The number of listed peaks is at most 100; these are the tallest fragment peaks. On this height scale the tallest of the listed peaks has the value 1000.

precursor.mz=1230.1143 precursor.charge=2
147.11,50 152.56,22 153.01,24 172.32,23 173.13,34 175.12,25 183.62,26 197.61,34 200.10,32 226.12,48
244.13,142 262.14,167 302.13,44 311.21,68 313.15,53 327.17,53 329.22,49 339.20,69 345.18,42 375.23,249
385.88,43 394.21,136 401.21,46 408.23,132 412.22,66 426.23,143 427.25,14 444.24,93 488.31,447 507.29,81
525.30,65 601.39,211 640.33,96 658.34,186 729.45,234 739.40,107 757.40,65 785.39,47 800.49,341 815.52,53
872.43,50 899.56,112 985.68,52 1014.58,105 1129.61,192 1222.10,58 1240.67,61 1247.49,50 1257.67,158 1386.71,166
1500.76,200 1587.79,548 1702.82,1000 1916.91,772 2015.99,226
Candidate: VGSLSVDVDSNEQDDVAQILLDK
Chance of being right: 0.99
Alternative assignments: nothing close
Chemical formula: C103H171N27O42; Calculated monoisotopic mass: 2458.2075 Da; Intensity explained: 84%; Bonds covered: 19 of 22; Taxon: Arabidopsis thaliana; Measured neutral mass: 2458.214 Da
What each peak is:
- y15, 1702.82
- y17, 1916.91
- y14, 1587.79
- y4, 488.31
- y7, 800.49
- y3, 375.23
- y6, 729.45
- y18, 2015.99
- y5, 601.39
- y13, 1500.76
- y10, 1129.61
- b7, 658.34
- y2, 262.14
- y12, 1386.71
- y11, 1257.67
- b5-H2O, 426.23
- b3, 244.13
- y8, 899.56
- b8-H2O, 739.40
- y9, 1014.58
- b7-H2O, 640.33
- b5, 444.24
- b4-H2O, 339.20
- b6-H2O, 525.30
- b8, 757.40
- y1, 147.11
- b9, 872.43
- b3-H2O, 226.12
- y14-H2O^2, 785.39
- SVD internal, 302.13
- GSLS internal, 345.18
- AQ internal, 200.10

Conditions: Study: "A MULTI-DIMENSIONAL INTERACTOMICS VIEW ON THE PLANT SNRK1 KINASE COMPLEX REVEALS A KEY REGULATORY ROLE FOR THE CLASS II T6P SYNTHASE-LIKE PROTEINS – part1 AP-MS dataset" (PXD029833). The sample is from Arabidopsis thaliana. The proteins were cleaved with trypsin.